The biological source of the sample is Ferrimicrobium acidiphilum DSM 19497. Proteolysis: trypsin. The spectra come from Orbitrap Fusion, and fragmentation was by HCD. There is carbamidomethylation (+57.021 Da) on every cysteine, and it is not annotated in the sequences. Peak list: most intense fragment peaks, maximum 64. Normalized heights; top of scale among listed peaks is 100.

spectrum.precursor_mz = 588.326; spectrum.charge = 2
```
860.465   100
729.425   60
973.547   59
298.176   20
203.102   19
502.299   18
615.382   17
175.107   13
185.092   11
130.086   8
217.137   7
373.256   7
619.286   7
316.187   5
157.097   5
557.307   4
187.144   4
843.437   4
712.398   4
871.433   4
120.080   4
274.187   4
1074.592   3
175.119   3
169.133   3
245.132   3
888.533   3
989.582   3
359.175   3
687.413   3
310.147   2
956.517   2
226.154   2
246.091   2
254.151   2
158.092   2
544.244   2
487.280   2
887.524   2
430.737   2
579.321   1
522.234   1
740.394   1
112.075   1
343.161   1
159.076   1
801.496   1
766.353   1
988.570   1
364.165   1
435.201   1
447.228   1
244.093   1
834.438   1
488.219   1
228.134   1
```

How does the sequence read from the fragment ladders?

The precursor ion at m/z 588.326 carries charge 2+, so its neutral mass is 1174.637 Da.

y series | from C-terminus | start H2O + H+ (19.018):
y1 175.119: +156.101 = R
y2 274.187: +99.068 = V
y3 373.256: +99.069 = V
y4 502.299: +129.043 = E
y5 615.382: +113.083 = L/I
y6 729.425: +114.043 = N
y7 860.465: +131.040 = M
y8 973.547: +113.082 = L/I
y9 1074.592: +101.045 = T
How far from the last y ion to MH+? 101.05 = T

The b ions, taken from the N-terminus, build up from a proton (1.007):
b2 203.102: +202.095 = tentatively A + M, or T + T, order unknown
b3 316.187: +113.085 = L/I
b4 447.228: +131.041 = M

Assigned peptide TTIMNLEVVR, theoretical mass 1174.638 Da. These steps cannot tell L from I.

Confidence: 99%
Ions assigned:
158.09  y1-NH3
175.11  a2
175.12  y1
185.09  b2-H2O
203.10  b2
217.14  int(IM-CO)
228.13  int(NL)
245.13  int(IM)
246.09  int(MN)
274.19  y2
298.18  b3-H2O
316.19  b3
359.18  int(IMN)
373.26  y3
430.74  y7^2+
447.23  b4
487.28  y8^2+
488.22  int(MNLE)
502.30  y4
544.24  b5-NH3
579.32  precursor-H2O^2+
615.38  y5
712.40  y6-NH3
729.43  y6
843.44  y7-NH3
860.47  y7
956.52  y8-NH3
973.55  y8
1074.59  y9